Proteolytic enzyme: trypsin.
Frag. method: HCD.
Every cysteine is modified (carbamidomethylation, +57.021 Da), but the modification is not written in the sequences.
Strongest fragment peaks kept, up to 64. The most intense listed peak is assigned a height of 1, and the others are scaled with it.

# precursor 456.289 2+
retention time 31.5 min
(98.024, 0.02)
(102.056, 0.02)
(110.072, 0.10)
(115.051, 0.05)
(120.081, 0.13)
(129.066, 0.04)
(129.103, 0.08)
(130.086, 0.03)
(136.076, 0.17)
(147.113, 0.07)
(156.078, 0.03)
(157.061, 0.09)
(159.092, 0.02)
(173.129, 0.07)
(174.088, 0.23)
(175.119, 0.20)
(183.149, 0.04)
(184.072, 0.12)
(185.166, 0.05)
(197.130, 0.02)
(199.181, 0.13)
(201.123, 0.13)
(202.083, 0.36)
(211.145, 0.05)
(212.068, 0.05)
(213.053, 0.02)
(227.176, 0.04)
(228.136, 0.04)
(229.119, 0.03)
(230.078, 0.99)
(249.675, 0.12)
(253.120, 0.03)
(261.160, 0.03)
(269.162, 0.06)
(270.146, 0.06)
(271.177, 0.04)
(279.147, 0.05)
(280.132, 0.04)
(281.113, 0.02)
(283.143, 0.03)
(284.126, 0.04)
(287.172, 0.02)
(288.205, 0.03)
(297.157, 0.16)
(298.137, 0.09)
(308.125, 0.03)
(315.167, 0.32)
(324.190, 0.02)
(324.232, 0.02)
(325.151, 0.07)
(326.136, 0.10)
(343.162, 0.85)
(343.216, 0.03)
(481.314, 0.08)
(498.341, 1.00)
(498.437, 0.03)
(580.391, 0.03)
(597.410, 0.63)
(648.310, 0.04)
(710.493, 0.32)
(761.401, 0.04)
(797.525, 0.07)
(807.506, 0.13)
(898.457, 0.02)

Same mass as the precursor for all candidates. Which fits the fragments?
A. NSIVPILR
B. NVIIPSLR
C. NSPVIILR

A = NSIVPILR.

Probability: 99%
Fragment ions: y4 at 498.341, y5 at 597.410, b2 at 202.083, y6 at 710.493, b3 at 315.167, a2 at 174.088, y1 at 175.119, b3-H2O at 297.157, int IL-CO at 199.181, int SI at 201.123, y4^2+ at 249.675, b2-H2O at 184.072, b3-NH3 at 298.137, y4-NH3 at 481.314, y7 at 797.525, int SI-CO at 173.129, int PI at 211.145, int IL at 227.176, y2-NH3 at 271.177, int PI-CO at 183.149, y2 at 288.205, int VP at 197.130, a3 at 287.172